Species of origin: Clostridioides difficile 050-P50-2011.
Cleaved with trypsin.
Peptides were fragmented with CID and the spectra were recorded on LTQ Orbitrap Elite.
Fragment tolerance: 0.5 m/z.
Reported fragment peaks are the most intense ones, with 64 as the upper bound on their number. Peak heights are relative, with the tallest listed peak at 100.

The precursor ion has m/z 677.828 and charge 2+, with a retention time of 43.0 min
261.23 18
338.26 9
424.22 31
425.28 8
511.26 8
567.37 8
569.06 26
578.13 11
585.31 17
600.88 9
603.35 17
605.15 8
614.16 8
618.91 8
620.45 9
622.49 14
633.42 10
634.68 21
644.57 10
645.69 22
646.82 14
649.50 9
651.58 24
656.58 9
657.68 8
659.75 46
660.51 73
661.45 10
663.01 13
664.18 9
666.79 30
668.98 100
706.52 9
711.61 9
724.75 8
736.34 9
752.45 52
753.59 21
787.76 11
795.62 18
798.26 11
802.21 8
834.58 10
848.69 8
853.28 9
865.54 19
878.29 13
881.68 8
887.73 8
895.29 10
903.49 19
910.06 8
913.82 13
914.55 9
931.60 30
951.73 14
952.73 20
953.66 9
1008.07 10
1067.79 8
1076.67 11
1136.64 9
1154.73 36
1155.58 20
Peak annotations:
m/z 261.23: y2 +NK
m/z 424.22: y3 +Y
m/z 651.58: y5 +NI
m/z 752.45: y6 +T
m/z 865.54: y7 +L
m/z 952.73: y8 +S
m/z 1067.79: y9 +D
m/z 1154.73: y10 +S
m/z 578.13: y10^2
m/z 603.35: b6
m/z 931.60: b9 +TNI
m/z 1136.64: y10-18
m/z 585.31: b6-18
m/z 914.55: b9-17
m/z 1076.67: b10-18
m/z 633.42: y5-18 or y11-18^2
m/z 668.98: precursor-18^2
m/z 425.28: y3 M+1
m/z 753.59: y6 M+1
m/z 953.66: y8 M+1
m/z 1155.58: y10 M+1
Interpretation: AESDSLTNIYNK - secure
Modified residues: none | Chemical formula: C57H91N15O23 | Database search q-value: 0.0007 | Stretches of unproven order: A1-E2, N8-I9, N11-K12